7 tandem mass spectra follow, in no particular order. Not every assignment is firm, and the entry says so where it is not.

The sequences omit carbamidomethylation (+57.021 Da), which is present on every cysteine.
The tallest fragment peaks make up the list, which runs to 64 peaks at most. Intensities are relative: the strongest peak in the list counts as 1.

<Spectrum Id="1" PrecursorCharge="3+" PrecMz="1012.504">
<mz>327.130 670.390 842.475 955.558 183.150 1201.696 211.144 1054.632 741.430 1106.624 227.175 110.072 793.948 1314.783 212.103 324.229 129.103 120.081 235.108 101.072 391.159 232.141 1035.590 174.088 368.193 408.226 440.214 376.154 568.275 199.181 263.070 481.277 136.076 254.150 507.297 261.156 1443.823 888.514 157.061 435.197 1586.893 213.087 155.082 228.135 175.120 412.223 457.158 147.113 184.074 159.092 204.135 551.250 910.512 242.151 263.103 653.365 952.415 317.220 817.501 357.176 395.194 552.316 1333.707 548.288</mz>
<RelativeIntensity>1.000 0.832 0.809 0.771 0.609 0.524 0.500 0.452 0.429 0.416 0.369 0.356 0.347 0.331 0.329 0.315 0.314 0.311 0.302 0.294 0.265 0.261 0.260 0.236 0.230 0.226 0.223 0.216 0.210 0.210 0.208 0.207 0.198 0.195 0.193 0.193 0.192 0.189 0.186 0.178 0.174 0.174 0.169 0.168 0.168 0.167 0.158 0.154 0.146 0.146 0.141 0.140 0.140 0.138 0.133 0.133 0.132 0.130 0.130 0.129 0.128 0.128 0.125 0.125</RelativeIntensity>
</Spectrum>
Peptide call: NSPN[Deamidated]DLQLMSDAPAHELFVLTAPIVEGR
Confidence: 0.55
Close rivals: NSPNDLQ[Deamidated]LMSDAPAHELFVLTAPIVEGR [0.15]; NSPNDLQLMSDAPAHELFVLTAPIVEGR with an M+1 precursor [0.10]; N[Deamidated]SPNDLQLMSDAPAHELFVLTAPIVEGR [0.05]
The 1 Da shift has two readings: isotope or deamidation.
Taxon: Neurospora crassa
Annotation, assuming the first:
* 101.072 = Q immonium
* 110.072 = H immonium
* 120.081 = F immonium
* 174.088 = a_2
* 175.120 = y_1
* 184.074 = b_2-H2O
* 232.141 = y_2
* 357.176 = int DLQ
* 435.197 = int PAHE
* 548.288 = int PAHEL
* 653.365 = y_6-NH3
* 670.390 = y_6
* 741.430 = y_7
* 842.475 = y_8
* 910.512 = y_17^2
* 955.558 = y_9
* 1054.632 = y_10
* 1201.696 = y_11
* 1314.783 = y_12
* 1443.823 = y_13

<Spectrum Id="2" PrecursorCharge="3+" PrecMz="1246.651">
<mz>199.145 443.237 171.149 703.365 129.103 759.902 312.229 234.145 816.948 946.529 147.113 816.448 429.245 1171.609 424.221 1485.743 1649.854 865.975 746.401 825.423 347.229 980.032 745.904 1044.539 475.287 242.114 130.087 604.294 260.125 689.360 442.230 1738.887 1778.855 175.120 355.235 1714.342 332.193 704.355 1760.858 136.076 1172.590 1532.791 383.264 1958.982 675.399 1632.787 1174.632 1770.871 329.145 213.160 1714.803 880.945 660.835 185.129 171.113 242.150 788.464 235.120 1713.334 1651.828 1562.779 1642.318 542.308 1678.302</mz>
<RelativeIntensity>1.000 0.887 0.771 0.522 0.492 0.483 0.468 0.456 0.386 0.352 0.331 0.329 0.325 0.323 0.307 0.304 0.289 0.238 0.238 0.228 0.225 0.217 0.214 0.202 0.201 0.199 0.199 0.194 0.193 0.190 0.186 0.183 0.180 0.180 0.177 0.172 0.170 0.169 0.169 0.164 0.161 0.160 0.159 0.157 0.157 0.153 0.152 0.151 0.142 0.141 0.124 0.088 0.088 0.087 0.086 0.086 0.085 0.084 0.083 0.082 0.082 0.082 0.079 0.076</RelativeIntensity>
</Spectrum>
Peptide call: VVLAACSWQRPHLIVLDEPTNYLDRDSLGALSK with an M+1 precursor
Confidence: 0.99
Close rivals: none found
Backbone bonds with an ion: 18 of 32 | Taxon: Neurospora crassa | Order taken from the database: C6-R10, P11-H12, L16-D17, P19-Y22, L23-D24, R25-D26, S27-L28, G29-A30
Annotation:
* 129.103 = y_1-H2O
* 130.087 = y_1-NH3
* 136.076 = Y immonium
* 147.113 = y_1
* 171.113 = int LG
* 171.149 = a_2
* 185.129 = int LA
* 199.145 = b_2
* 213.160 = int VL
* 234.145 = y_2
* 235.120 = int PH
* 242.150 = int LGA
* 312.229 = b_3
* 347.229 = y_3
* 355.235 = int VLAA
* 383.264 = b_4
* 475.287 = y_5
* 660.835 = y_12-NH3^2
* 675.399 = y_7
* 703.365 = b_12^2
* 759.902 = b_13^2
* 816.448 = b_14^2
* 816.948 = b_14^2 iso1
* 825.423 = y_15^2
* 865.975 = b_15^2
* 880.945 = y_16-H2O^2
* 946.529 = y_9
* 980.032 = b_17^2
* 1044.539 = b_18^2
* 1171.609 = b_10
* 1174.632 = y_11
* 1642.318 = y_28^2
* 1649.854 = y_15
* 1651.828 = b_29-NH3^2
* 1713.334 = y_30^2
* 1760.858 = y_16-H2O

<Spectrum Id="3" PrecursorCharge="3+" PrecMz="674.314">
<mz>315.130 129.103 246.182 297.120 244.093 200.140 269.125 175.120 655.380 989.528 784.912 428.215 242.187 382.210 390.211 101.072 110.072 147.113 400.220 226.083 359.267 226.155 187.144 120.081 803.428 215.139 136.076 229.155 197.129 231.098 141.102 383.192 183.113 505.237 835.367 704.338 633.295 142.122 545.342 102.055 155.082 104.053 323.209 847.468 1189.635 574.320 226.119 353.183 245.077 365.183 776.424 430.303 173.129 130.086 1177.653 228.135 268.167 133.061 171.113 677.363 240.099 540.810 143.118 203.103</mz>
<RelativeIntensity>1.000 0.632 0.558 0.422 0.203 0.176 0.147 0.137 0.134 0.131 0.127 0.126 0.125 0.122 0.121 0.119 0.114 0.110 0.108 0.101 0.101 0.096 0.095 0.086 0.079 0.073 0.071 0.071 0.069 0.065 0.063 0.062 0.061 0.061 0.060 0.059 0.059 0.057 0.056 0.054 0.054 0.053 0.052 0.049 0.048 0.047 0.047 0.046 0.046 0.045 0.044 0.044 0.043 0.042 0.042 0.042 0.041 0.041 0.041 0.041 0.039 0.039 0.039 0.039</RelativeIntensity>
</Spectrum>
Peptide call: AANCGGVAVSGLEMAQN[Deamidated]SQR
Confidence: 0.85
Close rivals: other [0.15]
Backbone bonds with an ion: 6 of 19 | Taxon: Neurospora crassa | Order taken from the database: A1-E13, S18-Q19
Annotation:
* 101.072 = Q immonium
* 102.055 = E immonium
* 104.053 = M immonium
* 175.120 = y_1
* 240.099 = b_3-NH3
* 390.211 = y_3
* 505.237 = y_4
* 633.295 = y_5
* 704.338 = y_6
* 835.367 = y_7

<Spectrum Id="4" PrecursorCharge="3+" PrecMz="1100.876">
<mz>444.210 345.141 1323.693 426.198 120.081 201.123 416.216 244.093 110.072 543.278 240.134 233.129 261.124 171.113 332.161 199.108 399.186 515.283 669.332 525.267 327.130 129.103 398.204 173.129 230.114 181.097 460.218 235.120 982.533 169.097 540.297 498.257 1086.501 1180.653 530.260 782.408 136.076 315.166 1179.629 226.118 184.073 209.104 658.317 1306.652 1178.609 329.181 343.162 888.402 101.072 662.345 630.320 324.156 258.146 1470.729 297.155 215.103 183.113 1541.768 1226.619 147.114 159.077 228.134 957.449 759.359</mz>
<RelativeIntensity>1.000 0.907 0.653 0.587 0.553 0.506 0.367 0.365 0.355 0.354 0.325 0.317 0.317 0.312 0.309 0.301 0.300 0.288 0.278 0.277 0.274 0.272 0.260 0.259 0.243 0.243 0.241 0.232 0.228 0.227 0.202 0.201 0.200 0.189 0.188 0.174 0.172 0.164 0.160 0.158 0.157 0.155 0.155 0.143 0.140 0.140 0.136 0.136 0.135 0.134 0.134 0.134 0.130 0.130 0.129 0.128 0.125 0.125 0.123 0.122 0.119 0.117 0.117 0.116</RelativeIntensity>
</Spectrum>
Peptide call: VTGADVPTPYAQGLEEMAFPTE[Methyl]SLIENHAAK
Confidence: 0.40
Close rivals: other [0.60]
Annotation:
* 101.072 = Q immonium
* 110.072 = H immonium
* 120.081 = F immonium
* 129.103 = y_1-H2O
* 136.076 = Y immonium
* 147.114 = y_1
* 159.077 = int TG
* 171.113 = int GL
* 173.129 = a_2
* 181.097 = int PT-H2O
* 183.113 = b_2-H2O
* 199.108 = int PT
* 201.123 = b_2
* 209.104 = int HA
* 215.103 = int DV
* 230.114 = int TGA
* 233.129 = int PY-CO
* 240.134 = b_3-H2O
* 244.093 = int EN
* 258.146 = b_3
* 261.124 = int PY
* 329.181 = b_4
* 332.161 = int PYA
* 343.162 = int GADV
* 345.141 = int TGAD
* 416.216 = a_5
* 426.198 = b_5-H2O
* 444.210 = b_5
* 460.218 = int PYAQ
* 515.283 = a_6
* 525.267 = b_6-H2O
* 530.260 = int PTPYA
* 540.297 = y_5
* 543.278 = b_6
* 658.317 = int PTPYAQ
* 662.345 = y_12^2
* 669.332 = y_6
* 782.408 = y_7
* 957.449 = y_17-NH3^2
* 982.533 = y_9
* 1226.619 = y_11
* 1306.652 = y_12-NH3
* 1323.693 = y_12
* 1541.768 = y_14

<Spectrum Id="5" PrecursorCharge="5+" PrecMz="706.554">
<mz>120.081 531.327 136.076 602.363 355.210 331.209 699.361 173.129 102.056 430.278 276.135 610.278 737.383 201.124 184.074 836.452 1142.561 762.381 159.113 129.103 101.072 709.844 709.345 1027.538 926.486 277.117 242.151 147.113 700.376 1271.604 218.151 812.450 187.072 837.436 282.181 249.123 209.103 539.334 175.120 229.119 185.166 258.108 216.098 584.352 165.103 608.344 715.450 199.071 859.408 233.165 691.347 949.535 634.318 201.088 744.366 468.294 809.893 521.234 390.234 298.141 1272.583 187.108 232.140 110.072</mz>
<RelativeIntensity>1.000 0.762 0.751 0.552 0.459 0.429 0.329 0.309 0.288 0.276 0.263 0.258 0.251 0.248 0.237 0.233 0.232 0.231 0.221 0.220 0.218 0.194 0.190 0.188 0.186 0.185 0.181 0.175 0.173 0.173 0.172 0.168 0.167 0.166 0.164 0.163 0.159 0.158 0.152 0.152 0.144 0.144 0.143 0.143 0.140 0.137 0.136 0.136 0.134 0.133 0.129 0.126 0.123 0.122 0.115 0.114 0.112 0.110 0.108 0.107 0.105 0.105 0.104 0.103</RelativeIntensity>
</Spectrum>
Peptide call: FQSSAIGALQESVESYLVSLFEDTNLCAIHAK with an M+1 precursor
Confidence: 0.95
Close rivals: none found
Backbone bonds with an ion: 18 of 31 | Taxon: Neurospora crassa | Order taken from the database: F1-Q2, S3-A5, L9-V18, S19-L20
Annotation:
* 101.072 = Q immonium
* 102.056 = E immonium
* 110.072 = H immonium
* 120.081 = F immonium
* 129.103 = y_1-H2O
* 136.076 = Y immonium
* 147.113 = y_1
* 159.113 = int SV-CO
* 187.108 = int SV
* 201.124 = y_2-NH3
* 209.103 = int HA
* 216.098 = int QS
* 218.151 = y_2
* 229.119 = int VE
* 242.151 = int LQ
* 249.123 = int FE-CO
* 258.108 = int QE
* 276.135 = b_2
* 277.117 = int FE
* 355.210 = y_3
* 468.294 = y_4
* 521.234 = b_5
* 539.334 = y_5
* 634.318 = b_6
* 691.347 = b_7
* 699.361 = y_6
* 709.844 = y_12^2
* 744.366 = b_8-H2O
* 762.381 = b_8
* 809.893 = y_14^2
* 812.450 = y_7
* 926.486 = y_8
* 1027.538 = y_9
* 1142.561 = y_10
* 1271.604 = y_11

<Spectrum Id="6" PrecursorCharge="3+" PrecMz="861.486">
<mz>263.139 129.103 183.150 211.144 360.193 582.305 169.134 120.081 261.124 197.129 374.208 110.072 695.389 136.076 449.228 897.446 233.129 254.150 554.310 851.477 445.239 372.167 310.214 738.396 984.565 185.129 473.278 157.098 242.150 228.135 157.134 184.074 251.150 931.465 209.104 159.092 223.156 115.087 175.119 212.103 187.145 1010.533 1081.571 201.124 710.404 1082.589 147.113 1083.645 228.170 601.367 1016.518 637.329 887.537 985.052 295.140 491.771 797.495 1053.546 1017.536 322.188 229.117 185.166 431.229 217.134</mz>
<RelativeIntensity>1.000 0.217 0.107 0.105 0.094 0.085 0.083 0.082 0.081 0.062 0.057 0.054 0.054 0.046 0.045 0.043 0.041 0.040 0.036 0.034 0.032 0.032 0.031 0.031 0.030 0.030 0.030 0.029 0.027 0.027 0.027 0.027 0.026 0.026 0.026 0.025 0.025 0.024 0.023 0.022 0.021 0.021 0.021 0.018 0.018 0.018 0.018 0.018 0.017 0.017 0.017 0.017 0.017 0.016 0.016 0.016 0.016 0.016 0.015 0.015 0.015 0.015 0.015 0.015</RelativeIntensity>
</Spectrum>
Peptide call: GVPLYAHISDLAGTKKPYVLPVPF
Confidence: 0.60
Close rivals: other [0.40]
Annotation:
* 110.072 = H immonium
* 120.081 = F immonium
* 129.103 = a_2
* 136.076 = Y immonium
* 157.098 = b_2
* 157.134 = int LA-CO
* 169.134 = int VP-CO
* 183.150 = int PL-CO
* 185.129 = int LA
* 197.129 = int VP
* 201.124 = int IS
* 209.104 = int AH
* 211.144 = int PL
* 223.156 = int HI-CO
* 229.117 = int DL
* 233.129 = int PY-CO
* 242.150 = int LAG
* 251.150 = int HI
* 254.150 = b_3
* 261.124 = int PY
* 263.139 = y_2
* 310.214 = int VPL
* 322.188 = int AHI
* 360.193 = int PYV
* 372.167 = int YAH
* 374.208 = int PLY
* 473.278 = int VPLY
* 582.305 = int PLYAH
* 695.389 = int PLYAHI
* 710.404 = a_7
* 738.396 = b_7
* 851.477 = b_8
* 1053.546 = b_10

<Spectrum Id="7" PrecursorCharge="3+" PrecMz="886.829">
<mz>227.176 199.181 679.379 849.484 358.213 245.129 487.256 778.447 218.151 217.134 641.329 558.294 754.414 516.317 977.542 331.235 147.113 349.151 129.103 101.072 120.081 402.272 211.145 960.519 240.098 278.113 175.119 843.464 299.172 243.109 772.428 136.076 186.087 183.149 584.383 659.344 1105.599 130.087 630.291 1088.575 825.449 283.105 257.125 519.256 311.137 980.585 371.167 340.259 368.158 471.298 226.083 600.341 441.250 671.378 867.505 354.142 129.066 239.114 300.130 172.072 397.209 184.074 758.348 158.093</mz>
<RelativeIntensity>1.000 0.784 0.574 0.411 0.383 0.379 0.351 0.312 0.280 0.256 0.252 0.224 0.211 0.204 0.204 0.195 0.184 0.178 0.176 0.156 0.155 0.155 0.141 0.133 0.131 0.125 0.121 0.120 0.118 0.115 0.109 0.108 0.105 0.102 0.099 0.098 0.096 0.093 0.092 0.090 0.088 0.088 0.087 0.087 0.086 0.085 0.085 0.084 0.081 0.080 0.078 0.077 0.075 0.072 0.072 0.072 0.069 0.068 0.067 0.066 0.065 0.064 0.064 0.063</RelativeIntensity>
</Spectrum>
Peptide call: LLLPFLEATLAAGNQQQAVYNALAK with an M+1 precursor
Confidence: 0.95
Close rivals: none found
Backbone bonds with an ion: 13 of 24 | Taxon: Neurospora crassa | Order taken from the database: P4-F5, L6-Q15
Annotation:
* 101.072 = Q immonium
* 120.081 = F immonium
* 129.066 = int AG
* 129.103 = y_1-H2O
* 130.087 = y_1-NH3
* 136.076 = Y immonium
* 147.113 = y_1
* 158.093 = int NA-CO
* 172.072 = int GN
* 183.149 = int LP-CO
* 186.087 = int NA
* 199.181 = a_2
* 211.145 = int LP
* 217.134 = int PF-CO
* 218.151 = y_2
* 227.176 = b_2
* 243.109 = int NQ
* 245.129 = int PF
* 257.125 = int QQ
* 278.113 = int YN
* 299.172 = int QAV
* 300.130 = int GNQ
* 331.235 = y_3
* 340.259 = b_3
* 349.151 = int YNA
* 358.213 = int LPF
* 371.167 = int NQQ
* 402.272 = y_4
* 471.298 = int LLPF
* 487.256 = int PFLE
* 516.317 = y_5
* 558.294 = int PFLEA
* 584.383 = b_5
* 659.344 = int PFLEAT
* 679.379 = y_6
* 778.447 = y_7
* 849.484 = y_8
* 960.519 = y_9-NH3
* 977.542 = y_9
* 980.585 = b_9-H2O
* 1088.575 = y_10-NH3
* 1105.599 = y_10

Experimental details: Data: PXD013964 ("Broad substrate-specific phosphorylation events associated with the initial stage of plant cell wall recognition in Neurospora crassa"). Source species: Neurospora crassa. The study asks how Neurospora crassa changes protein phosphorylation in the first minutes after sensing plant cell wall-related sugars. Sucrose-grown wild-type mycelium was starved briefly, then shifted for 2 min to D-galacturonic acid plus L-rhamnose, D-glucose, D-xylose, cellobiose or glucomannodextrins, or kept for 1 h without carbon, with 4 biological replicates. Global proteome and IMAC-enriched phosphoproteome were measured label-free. Sample conditions: strain: FGSC 2489; genotype: wild type; medium: Vogel's salts, pre-grown on 2% sucrose; treatment: D-galacturonic acid + L-rhamnose; dose: 1 mM each; time: 2 minute. Enzyme: trypsin. MS instrument: Q Exactive.